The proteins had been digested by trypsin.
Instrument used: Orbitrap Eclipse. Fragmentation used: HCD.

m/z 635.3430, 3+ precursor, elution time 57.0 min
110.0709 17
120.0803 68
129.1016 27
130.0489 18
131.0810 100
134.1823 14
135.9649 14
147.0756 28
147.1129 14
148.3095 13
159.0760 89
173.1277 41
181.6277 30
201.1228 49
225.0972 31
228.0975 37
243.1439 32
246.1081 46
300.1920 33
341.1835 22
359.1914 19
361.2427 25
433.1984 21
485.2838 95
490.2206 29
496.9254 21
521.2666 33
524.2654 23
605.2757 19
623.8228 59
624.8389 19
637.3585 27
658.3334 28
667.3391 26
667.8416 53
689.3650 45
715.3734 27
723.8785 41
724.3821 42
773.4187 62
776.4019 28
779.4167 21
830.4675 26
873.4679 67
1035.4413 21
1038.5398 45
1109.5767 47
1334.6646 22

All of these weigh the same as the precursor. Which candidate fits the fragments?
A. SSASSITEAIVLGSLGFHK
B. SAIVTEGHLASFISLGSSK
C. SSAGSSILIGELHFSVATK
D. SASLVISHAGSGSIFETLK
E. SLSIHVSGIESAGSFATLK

D

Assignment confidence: almost certain
Peak assignments: y1+ 147.1129; y3+ 361.2427; y5+ 637.3585; y10+ 1038.5398; y11+ 1109.5767; y12++ 623.8228; y13++ 667.3391; y14++ 723.8785; y15++ 773.4187; y17++ 873.4679; b2+ 159.0760; b3+ 246.1081; b4+ 359.1914; y1-H2O+ 129.1016; y13-H2O++ 658.3334; y14-NH3++ 715.3734; b3-H2O+ 228.0975; b4-H2O+ 341.1835; a2+ 131.0810; internal SL-CO 173.1277; internal SL 201.1228; internal SH 225.0972; internal SLV 300.1920; immonium H 110.0709; immonium F 120.0803; y14++ isotope 724.3821